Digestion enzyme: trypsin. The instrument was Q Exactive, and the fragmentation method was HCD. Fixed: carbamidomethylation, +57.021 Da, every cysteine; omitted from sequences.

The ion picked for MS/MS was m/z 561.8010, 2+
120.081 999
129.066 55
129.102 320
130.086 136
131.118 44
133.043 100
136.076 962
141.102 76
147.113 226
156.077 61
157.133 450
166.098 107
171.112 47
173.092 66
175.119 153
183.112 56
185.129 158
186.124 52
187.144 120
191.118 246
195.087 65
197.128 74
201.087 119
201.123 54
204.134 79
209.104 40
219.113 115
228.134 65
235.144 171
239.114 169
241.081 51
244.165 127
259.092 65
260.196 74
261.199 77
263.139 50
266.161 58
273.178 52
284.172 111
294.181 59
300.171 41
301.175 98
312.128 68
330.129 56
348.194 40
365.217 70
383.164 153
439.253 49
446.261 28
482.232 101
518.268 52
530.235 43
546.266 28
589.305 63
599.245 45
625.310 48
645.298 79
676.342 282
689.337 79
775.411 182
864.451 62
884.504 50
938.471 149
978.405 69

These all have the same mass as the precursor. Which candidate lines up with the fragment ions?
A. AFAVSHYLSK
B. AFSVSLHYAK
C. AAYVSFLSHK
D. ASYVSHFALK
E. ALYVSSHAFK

E = ALYVSSHAFK. Matched b and y ions by option: 2 for A, 3 for B, 2 for C, 3 for D and 9 for E.

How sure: confident, 99%
Interpreted peaks:
mz,ion
120.081,imm(F)
129.102,y1-18
130.086,y1-17
136.076,imm(Y)
147.113,y1
157.133,a2
185.129,b2
191.118,int(AF-28)
209.104,int(HA)
219.113,int(AF)
235.144,int(YV-28)
263.139,int(YV)
294.181,y2
312.128,int(SSH)
348.194,b3
365.217,y3
589.305,y5
676.342,y6
775.411,y7
938.471,y8